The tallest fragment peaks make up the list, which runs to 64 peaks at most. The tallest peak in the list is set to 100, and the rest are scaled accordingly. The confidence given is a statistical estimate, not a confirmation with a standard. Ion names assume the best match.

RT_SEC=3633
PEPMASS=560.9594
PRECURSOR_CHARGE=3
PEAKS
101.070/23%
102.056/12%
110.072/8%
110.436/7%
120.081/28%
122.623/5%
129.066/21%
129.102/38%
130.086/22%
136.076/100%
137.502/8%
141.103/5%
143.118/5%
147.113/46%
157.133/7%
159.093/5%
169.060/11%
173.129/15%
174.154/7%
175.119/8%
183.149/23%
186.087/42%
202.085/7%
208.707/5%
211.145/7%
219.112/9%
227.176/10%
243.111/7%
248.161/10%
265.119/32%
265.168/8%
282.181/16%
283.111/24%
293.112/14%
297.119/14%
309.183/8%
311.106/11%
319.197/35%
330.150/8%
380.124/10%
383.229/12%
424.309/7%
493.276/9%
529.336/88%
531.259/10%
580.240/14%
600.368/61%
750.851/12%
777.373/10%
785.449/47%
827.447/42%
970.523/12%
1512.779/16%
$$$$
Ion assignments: y1 (147.113), y2 (248.161), y3 (319.197), y5 (529.336), y5^2+ (265.168), y6 (600.368), y8 (785.449), y10 (970.523), b2 (311.106), y1-H2O (129.102), y1-NH3 (130.086), b3-H2O (380.124), b5-H2O (580.240), a2 (283.111), int(PI-CO) (183.149), int(GQ) (186.087), int(PI) (211.145), int(API) (282.181), int(PIAT) (383.229), Imm-Q (101.070), Imm-Y (136.076)
Proposed sequence: M[+15.9949]YSLSLGQGQAPIATK
Est. probability: 99%
PTMs: oxidation on M1 | Precursor error: +0.7 ppm | Intensity explained: 63% | Backbone bonds with an ion: 8 of 15 | Measured neutral mass: 1679.856 Da

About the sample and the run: The origin of the sample is Drosophila melanogaster. The sample: strain: w1118; material: sperm from seminal vesicles; time: 7 days old; medium: cornmeal medium. Digestion was done with trypsin. The instrument in this experiment was Q Exactive.